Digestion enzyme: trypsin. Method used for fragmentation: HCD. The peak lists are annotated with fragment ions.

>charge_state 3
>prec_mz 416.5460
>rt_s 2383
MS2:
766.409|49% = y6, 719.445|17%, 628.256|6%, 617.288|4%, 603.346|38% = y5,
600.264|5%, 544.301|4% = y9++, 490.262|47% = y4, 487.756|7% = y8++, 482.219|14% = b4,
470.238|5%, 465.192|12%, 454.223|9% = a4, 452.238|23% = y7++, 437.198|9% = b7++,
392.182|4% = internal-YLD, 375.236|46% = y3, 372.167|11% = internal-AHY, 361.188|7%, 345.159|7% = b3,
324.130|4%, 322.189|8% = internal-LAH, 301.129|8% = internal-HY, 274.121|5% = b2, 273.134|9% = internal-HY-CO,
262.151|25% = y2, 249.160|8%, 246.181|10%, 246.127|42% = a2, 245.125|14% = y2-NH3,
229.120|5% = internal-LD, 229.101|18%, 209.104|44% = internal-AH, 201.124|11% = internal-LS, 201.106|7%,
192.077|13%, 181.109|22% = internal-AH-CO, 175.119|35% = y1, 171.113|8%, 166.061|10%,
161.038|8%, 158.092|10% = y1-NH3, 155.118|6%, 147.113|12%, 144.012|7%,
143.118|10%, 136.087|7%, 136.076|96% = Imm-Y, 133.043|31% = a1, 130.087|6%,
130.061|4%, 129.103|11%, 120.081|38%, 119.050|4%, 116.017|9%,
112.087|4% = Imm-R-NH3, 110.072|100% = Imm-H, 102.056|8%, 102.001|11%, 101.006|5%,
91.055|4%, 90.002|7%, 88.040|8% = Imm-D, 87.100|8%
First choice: C[Carbamidomethyl]LAHYLDLSR
Match probability: 99%
Close rivals: none
PTMs: carbamidomethylation on C1
Formula: C54H86N16O16S
Calculated mass: 1246.6128 Da
Precursor mass error: +2.7 ppm
Explained intensity: 71%
Bond coverage: 9 of 9
Neutral mass: 1246.616 Da